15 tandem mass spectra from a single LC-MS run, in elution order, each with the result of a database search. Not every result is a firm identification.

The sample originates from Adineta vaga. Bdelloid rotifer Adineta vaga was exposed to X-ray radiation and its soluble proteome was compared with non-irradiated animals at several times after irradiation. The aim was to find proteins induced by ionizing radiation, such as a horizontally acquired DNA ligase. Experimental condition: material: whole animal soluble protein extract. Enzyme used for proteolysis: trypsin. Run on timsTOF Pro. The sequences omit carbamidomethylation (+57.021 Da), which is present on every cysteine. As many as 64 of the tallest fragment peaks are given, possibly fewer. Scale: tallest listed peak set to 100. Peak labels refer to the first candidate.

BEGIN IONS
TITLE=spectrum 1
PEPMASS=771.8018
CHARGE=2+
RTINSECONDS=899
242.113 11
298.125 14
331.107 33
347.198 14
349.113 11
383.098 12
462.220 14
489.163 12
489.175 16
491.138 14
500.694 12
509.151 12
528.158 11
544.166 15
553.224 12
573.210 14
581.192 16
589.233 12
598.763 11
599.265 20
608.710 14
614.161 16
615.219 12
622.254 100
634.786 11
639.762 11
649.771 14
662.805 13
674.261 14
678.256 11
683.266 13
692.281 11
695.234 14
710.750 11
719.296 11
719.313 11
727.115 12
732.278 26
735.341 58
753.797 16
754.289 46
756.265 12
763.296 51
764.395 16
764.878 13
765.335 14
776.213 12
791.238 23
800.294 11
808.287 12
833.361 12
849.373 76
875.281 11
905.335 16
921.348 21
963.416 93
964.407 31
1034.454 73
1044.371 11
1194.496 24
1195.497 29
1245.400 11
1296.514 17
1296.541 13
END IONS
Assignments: y3 347.198 | y4 462.220 | y5 622.254 | y6 735.341 | y7 849.373 | y8 963.416 | y9 1034.454 | y10 1194.496 | b3 349.113 | b4 509.151 | b7 808.287 | b8 921.348 | y10-NH3++ 589.233 | y11-NH3++ 639.762 | y12-NH3++ 683.266 | b3-H2O 331.107 | b4-H2O 491.138 | b7-NH3 791.238 | p-NH3++ 763.296 | y10 M+1 1195.497
Putative peptide: CSTCANNLCDAEK 99%
Mods: only the fixed ones
Mass error: -1.2 ppm
Explained intensity: 52%
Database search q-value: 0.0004

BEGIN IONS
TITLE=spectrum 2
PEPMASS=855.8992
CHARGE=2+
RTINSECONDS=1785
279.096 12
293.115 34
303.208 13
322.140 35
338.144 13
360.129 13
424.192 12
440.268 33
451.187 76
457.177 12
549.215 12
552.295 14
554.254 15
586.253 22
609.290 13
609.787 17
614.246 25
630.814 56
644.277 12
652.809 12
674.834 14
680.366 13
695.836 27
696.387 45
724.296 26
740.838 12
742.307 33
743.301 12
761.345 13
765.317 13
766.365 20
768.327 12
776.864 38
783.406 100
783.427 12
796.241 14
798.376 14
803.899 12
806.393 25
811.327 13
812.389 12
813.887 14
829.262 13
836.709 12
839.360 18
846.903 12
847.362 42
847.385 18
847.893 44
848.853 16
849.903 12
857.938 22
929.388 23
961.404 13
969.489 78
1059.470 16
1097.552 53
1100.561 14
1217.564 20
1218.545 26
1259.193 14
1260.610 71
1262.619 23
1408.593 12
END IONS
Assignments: y3 303.208 | y4 440.268 | y6 696.387 | y7 783.406 | y8 969.489 | y9 1097.552 | y10 1260.610 | y10++ 630.814 | y12++ 776.864 | y13++ 812.389 | b3 322.140 | b4 451.187 | b5 614.246 | b6 742.307 | b11 1408.593 | b6-H2O 724.296 | a5 586.253 | p-H2O++ 846.903 | p-NH3++ 847.385 | int. YE 293.115
Putative peptide: SAYEYQWSQQHVGK 99%
Mods: none
Mass error: +2.4 ppm
Explained intensity: 52%
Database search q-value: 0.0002

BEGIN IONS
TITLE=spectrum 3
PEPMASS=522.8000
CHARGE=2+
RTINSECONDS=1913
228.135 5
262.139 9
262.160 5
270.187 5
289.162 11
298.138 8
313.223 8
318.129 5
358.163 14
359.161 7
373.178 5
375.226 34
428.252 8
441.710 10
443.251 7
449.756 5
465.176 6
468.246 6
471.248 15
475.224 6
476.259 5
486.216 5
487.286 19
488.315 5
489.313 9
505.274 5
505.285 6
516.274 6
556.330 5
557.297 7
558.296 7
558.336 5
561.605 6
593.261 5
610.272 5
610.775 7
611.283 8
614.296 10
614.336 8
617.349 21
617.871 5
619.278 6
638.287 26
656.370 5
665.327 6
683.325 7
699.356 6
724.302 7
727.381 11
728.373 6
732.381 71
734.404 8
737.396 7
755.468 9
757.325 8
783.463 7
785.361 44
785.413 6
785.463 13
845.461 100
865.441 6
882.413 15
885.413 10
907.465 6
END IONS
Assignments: y2 262.139 | y3 375.226 | y4 488.315 | y5 617.349 | y6 732.381 | y7 845.461 | y8++ 487.286 | b3 313.223 | b4 428.252 | b5 557.297 | b7 783.463 | b8++ 449.756 | a7 755.468 | int. LDE 358.163 | int. LDEI 471.248
Putative peptide: AKLDEILDK 99%
Mods: none
Mass error: -0.8 ppm
Explained intensity: 46%
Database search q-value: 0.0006

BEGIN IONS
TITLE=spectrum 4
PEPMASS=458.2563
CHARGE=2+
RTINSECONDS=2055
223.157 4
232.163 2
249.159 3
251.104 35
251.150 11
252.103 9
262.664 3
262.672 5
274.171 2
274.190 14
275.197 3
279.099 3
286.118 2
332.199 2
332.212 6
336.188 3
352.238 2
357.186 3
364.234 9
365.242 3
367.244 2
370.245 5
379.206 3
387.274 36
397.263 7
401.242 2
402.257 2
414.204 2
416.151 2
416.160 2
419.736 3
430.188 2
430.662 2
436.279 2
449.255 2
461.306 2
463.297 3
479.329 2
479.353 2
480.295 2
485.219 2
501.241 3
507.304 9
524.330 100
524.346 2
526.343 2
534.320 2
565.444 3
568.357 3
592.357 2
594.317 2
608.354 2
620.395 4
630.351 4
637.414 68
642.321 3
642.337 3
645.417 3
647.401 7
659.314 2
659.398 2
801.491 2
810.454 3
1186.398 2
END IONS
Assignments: y2 274.190 | y3 387.274 | y4 524.330 | y4++ 262.672 | y5 637.414 | b2 279.099 | b5 642.321 | y3-NH3 370.245 | y4-NH3 507.304 | y5-NH3 620.395 | a2 251.104 | p-H2O++ 449.255 | int. IH-CO 223.157 | int. IH 251.150 | int. IHL 364.234
Putative peptide: DYIHLVR 90%
Mods: none
Mass error: +0.7 ppm
Explained intensity: 69%
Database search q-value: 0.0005

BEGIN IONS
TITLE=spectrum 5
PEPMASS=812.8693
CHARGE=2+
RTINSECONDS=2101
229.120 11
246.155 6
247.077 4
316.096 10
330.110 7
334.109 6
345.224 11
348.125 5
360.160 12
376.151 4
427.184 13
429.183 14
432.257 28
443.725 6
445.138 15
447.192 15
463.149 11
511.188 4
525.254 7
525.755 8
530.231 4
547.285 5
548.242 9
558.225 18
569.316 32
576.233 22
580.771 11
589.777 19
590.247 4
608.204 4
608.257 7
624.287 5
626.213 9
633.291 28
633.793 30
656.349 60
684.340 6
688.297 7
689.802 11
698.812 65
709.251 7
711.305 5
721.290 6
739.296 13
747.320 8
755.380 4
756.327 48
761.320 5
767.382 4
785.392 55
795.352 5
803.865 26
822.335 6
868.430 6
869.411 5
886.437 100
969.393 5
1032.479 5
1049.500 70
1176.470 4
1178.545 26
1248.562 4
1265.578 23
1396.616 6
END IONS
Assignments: y2 246.155 | y3 345.224 | y4 432.257 | y5 569.316 | y6 656.349 | y7 785.392 | y8 886.437 | y8++ 443.725 | y9 1049.500 | y9++ 525.254 | y10 1178.545 | y10++ 589.777 | y11 1265.578 | y11++ 633.291 | y12 1396.616 | y12++ 698.812 | y13++ 756.327 | b2 229.120 | b3 360.160 | b4 447.192 | b5 576.233 | b6 739.296 | b8 969.393 | y7-H2O 767.382 | y8-H2O 868.430 | y8-NH3 869.411 | y9-NH3 1032.479 | y10-H2O++ 580.771 | y11-NH3 1248.562 | y11-H2O++ 624.287 | y12-H2O++ 689.802 | y13-H2O++ 747.320 | b4-H2O 429.183 | b5-H2O 558.225 | b6-H2O 721.290 | b7-H2O 822.335 | a5 548.242 | a6 711.305 | p-H2O++ 803.865 | int. DM 247.077 | int. DMS-H2O 316.096 | int. MSE-H2O 330.110 | int. DMS 334.109 | int. MSE 348.125 | int. DMSE 463.149 | int. MSEY 511.188 | y9++ M+1 525.755 | y11++ M+1 633.793
Putative peptide: IDMSEYTESHSVAR 99%
Mods: none
Mass error: +2.6 ppm
Explained intensity: 90%
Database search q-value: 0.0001

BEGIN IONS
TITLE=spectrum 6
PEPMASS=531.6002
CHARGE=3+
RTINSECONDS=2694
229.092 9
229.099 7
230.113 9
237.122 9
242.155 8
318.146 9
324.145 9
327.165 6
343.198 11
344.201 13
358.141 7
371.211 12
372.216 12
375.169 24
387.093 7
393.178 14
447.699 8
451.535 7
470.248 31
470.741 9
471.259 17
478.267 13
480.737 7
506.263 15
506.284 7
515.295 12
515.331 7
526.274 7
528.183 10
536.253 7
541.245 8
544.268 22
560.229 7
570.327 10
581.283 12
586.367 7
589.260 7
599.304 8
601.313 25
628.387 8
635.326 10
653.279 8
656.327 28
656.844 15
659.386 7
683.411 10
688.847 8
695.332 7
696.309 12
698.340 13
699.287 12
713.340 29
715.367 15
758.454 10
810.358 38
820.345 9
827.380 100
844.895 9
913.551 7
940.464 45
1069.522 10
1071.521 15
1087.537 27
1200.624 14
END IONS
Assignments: y3 470.248 | y4 599.304 | y5 713.340 | y6 827.380 | y7 940.464 | y7++ 470.741 | y8 1087.537 | y8++ 544.268 | y9 1200.624 | y11++ 715.367 | b3 393.178 | b4 506.263 | y4-H2O 581.283 | y5-H2O 695.332 | y5-NH3 696.309 | y6-NH3 810.358 | y8-H2O 1069.522 | y10-NH3++ 656.327 | b3-H2O 375.169 | b5-H2O 635.326 | a2 237.122 | a4 478.267 | int. NN 229.092 | int. TQ 230.113 | int. WH 324.145 | int. TQI 343.198
Putative peptide: YTQIFINNEWHK 50%; alternatively YTQLFINNEWHK 50%
Mass alone cannot separate the I and L versions.

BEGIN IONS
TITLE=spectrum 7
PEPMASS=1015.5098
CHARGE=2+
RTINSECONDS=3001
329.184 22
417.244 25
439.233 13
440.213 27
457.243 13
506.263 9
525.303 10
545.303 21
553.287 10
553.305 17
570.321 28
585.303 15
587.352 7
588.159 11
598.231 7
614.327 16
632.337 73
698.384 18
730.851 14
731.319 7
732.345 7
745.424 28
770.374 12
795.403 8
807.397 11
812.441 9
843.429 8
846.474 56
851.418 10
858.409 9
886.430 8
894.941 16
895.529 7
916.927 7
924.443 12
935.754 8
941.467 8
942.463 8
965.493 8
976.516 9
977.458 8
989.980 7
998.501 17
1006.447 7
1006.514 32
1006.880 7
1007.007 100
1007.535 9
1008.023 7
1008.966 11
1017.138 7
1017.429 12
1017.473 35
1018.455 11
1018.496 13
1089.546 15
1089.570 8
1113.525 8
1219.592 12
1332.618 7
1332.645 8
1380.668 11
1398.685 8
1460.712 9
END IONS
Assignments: y3 417.244 | y4 545.303 | y5 632.337 | y6 745.424 | y7 846.474 | y9 1089.546 | y11 1332.645 | y12 1460.712 | y12++ 730.851 | y14++ 851.418 | y15++ 894.941 | b3 329.184 | b4 457.243 | b5 570.321 | b6 698.384 | b7 812.441 | b8 941.467 | b12 1398.685 | y5-H2O 614.327 | y15-NH3++ 886.430 | y16-H2O++ 942.463 | b4-H2O 439.233 | b4-NH3 440.213 | b5-NH3 553.305 | b7-NH3 795.403 | b8-NH3 924.443 | b12-H2O 1380.668 | p-H2O++ 1006.514 | p-NH3++ 1007.007
Putative peptide: QISQLQNENETLSQELR 99%
Mods: none
Mass error: -1.3 ppm
Explained intensity: 65%
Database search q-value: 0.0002

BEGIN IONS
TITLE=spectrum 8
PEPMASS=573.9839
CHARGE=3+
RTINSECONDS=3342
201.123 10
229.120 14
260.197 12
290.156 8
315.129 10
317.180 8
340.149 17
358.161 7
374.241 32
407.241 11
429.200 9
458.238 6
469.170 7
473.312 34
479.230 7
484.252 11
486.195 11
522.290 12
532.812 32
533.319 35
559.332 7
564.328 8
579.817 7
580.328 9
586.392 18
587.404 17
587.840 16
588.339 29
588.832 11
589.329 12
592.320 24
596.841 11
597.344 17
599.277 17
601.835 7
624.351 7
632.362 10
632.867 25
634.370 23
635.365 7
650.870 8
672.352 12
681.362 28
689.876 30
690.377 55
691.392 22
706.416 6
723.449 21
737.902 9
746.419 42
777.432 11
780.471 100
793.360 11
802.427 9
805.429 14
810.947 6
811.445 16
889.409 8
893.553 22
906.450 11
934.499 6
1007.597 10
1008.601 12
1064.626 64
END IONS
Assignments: y2 260.197 | y3 374.241 | y4 473.312 | y5 586.392 | y6 723.449 | y7 780.471 | y8 893.553 | y9 1007.597 | y10 1064.626 | y10++ 532.812 | y11++ 596.841 | y12++ 632.362 | y13++ 689.876 | y14++ 746.419 | y15++ 810.947 | b2 229.120 | y6-NH3 706.416 | y11-NH3++ 588.339 | y13-NH3++ 681.362 | y14-NH3++ 737.902 | y15-NH3++ 802.427 | a2 201.123 | int. DAQ 315.129 | int. EID-H2O 340.149 | int. EID 358.161 | int. GHIV 407.241 | int. EIDA 429.200 | y9 M+1 1008.601
Putative peptide: VEIDAQGNLGHIVNIK 99%
Mods: none
Mass error: -1.0 ppm
Explained intensity: 55%
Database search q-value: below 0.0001

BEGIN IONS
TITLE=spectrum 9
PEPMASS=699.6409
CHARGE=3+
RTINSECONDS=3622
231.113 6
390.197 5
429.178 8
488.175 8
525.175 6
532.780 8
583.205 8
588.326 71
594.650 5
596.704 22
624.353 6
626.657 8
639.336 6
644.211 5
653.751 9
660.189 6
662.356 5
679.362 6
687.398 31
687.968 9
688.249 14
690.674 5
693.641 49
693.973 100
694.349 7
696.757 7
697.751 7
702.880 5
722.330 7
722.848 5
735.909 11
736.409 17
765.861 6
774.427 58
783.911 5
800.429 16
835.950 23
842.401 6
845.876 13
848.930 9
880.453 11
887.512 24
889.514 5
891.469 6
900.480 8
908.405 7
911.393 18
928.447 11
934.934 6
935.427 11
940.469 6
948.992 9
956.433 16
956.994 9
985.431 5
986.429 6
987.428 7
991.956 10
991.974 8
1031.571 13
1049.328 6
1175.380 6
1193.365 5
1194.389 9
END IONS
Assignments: y4 588.326 | y5 687.398 | y6 774.427 | y7 887.512 | y9 1031.571 | y13++ 765.861 | y14++ 845.876 | y15++ 911.393 | b8-NH3 1049.328 | b10-H2O++ 596.704 | b12-H2O++ 696.757 | p-H2O+++ 693.641 | p-NH3+++ 693.973
Putative peptide: QFMCSHCDGSLSVWNLR 99%
Mods: only the fixed ones
Mass error: -0.8 ppm
Explained intensity: 50%
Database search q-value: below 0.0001

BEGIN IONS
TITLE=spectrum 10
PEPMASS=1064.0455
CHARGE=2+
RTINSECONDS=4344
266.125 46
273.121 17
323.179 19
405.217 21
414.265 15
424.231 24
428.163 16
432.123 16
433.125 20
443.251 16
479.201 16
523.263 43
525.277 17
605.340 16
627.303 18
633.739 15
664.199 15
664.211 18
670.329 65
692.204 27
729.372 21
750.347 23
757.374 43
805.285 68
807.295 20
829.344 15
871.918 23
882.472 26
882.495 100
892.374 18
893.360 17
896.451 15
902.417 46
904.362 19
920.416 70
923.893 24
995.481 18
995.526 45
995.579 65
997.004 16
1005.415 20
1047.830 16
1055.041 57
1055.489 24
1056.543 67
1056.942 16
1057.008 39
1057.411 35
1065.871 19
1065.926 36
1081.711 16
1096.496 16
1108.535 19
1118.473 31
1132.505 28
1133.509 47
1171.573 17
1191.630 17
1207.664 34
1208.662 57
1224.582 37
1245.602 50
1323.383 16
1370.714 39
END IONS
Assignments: y7 882.495 | y8 995.579 | y10 1207.664 | y11 1370.714 | y12++ 729.372 | y17++ 995.526 | b2 266.125 | b5 523.263 | b6 670.329 | b7 757.374 | b8 920.416 | b10 1132.505 | b11 1245.602 | b8-H2O 902.417 | p-H2O++ 1055.041 | int. QSG 273.121
Putative peptide: HQSGLFSYPDLPHFNVIR 90%
Mods: none
Mass error: +3.1 ppm
Explained intensity: 40%
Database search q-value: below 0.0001

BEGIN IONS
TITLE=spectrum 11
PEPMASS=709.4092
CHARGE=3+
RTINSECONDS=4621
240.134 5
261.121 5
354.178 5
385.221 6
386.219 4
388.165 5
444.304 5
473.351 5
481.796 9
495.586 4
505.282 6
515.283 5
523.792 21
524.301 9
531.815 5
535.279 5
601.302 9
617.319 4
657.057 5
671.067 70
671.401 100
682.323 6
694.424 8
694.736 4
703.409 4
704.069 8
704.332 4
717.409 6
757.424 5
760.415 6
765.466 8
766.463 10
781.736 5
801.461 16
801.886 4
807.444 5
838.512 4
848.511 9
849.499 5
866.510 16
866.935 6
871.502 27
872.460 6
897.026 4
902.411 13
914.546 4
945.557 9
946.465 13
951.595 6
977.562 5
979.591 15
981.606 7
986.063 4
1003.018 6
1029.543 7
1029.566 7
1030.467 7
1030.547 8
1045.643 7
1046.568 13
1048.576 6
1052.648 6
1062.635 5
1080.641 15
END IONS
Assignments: y9 1046.568 | y9++ 523.792 | y16++ 871.502 | y18+++ 671.067 | b3 385.221 | b6 694.424 | b7 765.466 | b8 866.510 | b9 979.591 | b10 1080.641 | y6-NH3 760.415 | y9-NH3 1029.543 | y9-NH3++ 515.283 | y14-H2O++ 757.424 | b8-H2O 848.511 | b8-NH3 849.499 | b9-NH3++ 481.796 | b10-H2O 1062.635 | b10-H2O++ 531.815 | a10 1052.648 | p-H2O+++ 703.409 | y18+++ M+1 671.401 | y9-NH3 M+1 1030.547
Putative peptide: DIRPLVATLTPTAFVDLQR 90%
Mods: none
Mass error: +7.6 ppm
Explained intensity: 59%
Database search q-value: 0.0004

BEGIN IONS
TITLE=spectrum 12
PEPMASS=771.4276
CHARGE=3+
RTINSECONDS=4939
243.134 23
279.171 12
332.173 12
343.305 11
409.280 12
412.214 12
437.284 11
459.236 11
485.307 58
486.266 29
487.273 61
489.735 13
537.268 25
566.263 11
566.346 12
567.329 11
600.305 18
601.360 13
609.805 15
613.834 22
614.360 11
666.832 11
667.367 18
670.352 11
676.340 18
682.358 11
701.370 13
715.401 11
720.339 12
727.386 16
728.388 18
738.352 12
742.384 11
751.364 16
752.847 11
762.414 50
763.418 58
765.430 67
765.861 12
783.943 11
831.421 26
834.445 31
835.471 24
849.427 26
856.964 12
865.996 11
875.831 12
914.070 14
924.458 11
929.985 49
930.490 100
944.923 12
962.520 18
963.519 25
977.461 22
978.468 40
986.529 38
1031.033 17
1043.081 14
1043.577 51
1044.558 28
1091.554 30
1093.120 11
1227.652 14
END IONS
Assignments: y5 485.307 | y6 614.360 | y7 715.401 | y11++ 613.834 | y17++ 986.529 | y18++ 1043.081 | b11-H2O++ 667.367 | p-H2O+++ 765.430
Putative peptide: QVLVEYLIQHQFVTEPAGLK 90%
Mods: none
Mass error: +1.4 ppm
Explained intensity: 17%
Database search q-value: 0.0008
From protein: G domain-containing protein (EDS130_LOCUS20252, A0A813TFS1)

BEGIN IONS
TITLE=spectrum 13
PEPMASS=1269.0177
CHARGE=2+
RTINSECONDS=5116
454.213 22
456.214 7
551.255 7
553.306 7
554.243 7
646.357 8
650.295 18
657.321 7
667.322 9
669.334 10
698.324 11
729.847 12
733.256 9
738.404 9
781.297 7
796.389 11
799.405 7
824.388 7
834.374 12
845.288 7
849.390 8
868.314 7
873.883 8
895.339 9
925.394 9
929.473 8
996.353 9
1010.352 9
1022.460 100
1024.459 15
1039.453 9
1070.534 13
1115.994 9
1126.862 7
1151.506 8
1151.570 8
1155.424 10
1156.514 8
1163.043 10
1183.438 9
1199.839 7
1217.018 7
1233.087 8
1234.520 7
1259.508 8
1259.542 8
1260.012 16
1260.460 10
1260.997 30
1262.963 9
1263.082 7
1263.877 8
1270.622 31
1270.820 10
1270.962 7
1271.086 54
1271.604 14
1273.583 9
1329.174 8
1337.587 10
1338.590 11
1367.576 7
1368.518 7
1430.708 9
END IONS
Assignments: y3 454.213 | y5 667.322 | y7 925.394 | y8 1022.460 | y9 1151.506 | y10 1337.587 | b4 554.243 | y5-NH3 650.295 | b7-H2O 895.339 | b8-H2O 1010.352 | b11-H2O 1368.518 | p-H2O++ 1260.012 | y10 M+1 1338.590
Putative peptide: WFGYDEDDATWEPEENVFCK 90%
Mods: only the fixed ones
Mass error: +1.7 ppm
Explained intensity: 31%
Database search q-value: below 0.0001

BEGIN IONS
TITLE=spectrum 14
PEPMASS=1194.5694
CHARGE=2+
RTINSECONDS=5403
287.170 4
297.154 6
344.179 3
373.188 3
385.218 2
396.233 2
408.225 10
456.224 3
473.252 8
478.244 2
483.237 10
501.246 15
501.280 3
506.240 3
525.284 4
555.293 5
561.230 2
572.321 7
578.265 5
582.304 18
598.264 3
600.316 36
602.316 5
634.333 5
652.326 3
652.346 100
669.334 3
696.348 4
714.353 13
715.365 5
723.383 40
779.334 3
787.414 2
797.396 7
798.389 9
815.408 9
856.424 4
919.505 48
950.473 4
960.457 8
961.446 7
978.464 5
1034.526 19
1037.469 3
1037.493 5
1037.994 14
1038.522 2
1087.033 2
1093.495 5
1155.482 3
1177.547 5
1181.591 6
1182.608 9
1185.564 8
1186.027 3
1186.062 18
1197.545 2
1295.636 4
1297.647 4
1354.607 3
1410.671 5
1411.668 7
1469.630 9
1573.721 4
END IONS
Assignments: y4 408.225 | y5 555.293 | y6 652.346 | y7 723.383 | y9 919.505 | y10 1034.526 | y11 1181.591 | y12 1295.636 | y13 1410.671 | y14 1573.721 | y18++ 1037.493 | y19++ 1087.033 | b5 501.246 | b6 600.316 | b7 714.353 | b8 815.408 | b9 978.464 | b10 1093.495 | b12 1354.607 | b13 1469.630 | b4-H2O 297.154 | b5-H2O 483.237 | b6-H2O 582.304 | b7-H2O 696.348 | b8-H2O 797.396 | b8-NH3 798.389 | b9-H2O 960.457 | b9-NH3 961.446 | a5 473.252 | a6 572.321 | a8 787.414 | a9 950.473 | p-H2O++ 1185.564 | p-NH3++ 1186.062 | int. SVW 373.188 | int. PFGGF 506.240 | y13 M+1 1411.668
Putative peptide: AGSVWVNTYDNFDPVAPFGGFK 99%
Mods: none
Mass error: +0.8 ppm
Explained intensity: 82%
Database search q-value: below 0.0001

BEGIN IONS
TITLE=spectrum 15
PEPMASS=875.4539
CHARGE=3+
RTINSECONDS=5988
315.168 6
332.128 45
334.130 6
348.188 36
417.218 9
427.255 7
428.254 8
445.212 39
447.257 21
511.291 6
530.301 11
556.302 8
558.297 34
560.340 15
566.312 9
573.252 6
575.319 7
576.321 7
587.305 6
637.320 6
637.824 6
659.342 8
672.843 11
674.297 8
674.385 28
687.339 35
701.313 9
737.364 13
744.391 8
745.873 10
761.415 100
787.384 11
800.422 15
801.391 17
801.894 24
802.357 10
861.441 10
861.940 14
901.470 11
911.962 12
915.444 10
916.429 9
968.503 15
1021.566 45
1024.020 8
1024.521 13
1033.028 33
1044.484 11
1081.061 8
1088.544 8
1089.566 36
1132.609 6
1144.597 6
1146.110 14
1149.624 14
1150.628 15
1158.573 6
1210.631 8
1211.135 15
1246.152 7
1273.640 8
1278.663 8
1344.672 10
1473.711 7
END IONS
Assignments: y3 348.188 | y4 447.257 | y5 560.340 | y6 674.385 | y7 761.415 | y9 1021.566 | y9++ 511.291 | y10 1149.624 | y10++ 575.319 | y11 1278.663 | y15++ 861.441 | y16++ 911.962 | y17++ 968.503 | y7-NH3 744.391 | y10-NH3 1132.609 | y10-H2O++ 566.312 | int. LSN 315.168 | int. AELL 427.255 | int. LSNL 428.254 | y15++ M+1 861.940 | y10 M+1 1150.628
Putative peptide: M[Oxidation]AELLDLTKDEAEQFLSNLVSNK 90%
Mods: oxidation on M1
Mass error: +13.2 ppm
Explained intensity: 40%
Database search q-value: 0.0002